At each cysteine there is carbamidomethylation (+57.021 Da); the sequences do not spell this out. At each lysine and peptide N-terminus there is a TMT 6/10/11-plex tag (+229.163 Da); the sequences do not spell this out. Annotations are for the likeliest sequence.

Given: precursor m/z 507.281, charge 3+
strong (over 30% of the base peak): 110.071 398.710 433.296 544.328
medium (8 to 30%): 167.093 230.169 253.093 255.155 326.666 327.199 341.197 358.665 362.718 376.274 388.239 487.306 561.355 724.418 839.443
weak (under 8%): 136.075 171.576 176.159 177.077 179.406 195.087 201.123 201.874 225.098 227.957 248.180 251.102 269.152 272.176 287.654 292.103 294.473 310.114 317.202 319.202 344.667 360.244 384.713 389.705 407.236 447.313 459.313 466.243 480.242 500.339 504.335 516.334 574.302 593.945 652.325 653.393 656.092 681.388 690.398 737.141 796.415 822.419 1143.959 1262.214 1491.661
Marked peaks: y1 (376.274); y2 (433.296); y3 (561.355); y4 (724.418); y5 (839.443); b1 (317.202); b2 (388.239); b3 (487.306); b4 (544.328); b5 (681.388); b5²⁺ (341.197); b6 (796.415); b6²⁺ (398.710); b7²⁺ (480.242); y5-NH3 (822.419); b6-H2O²⁺ (389.705); a2 (360.244); a3 (459.313); a4 (516.334); a5 (653.393); int GH-CO (167.093); int GH (195.087); int HD-CO (225.098); int HD (253.093); int GHD (310.114); H immonium (110.071); Y immonium (136.075); tag ion (230.169)
Proposed peptide: SAVGHDYQGK, 99%
Mods: only the fixed ones | Formula: C61[13C]8H108N16[15N]2O20 | Monoisotopic mass: 1518.8196 Da | Intensity explained: 78% | Bond coverage: 9 of 9 | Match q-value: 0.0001 | Protein: Cortactin, isoform A (Cortactin, Q9VDF4) | Position in protein: 99-108 | Taxon: Drosophila melanogaster

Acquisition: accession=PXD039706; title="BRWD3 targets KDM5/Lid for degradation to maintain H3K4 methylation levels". Sampled organism(s): Drosophila melanogaster. Proteins were cut into peptides with trypsin. Spectra were recorded on Orbitrap Fusion using HCD fragmentation.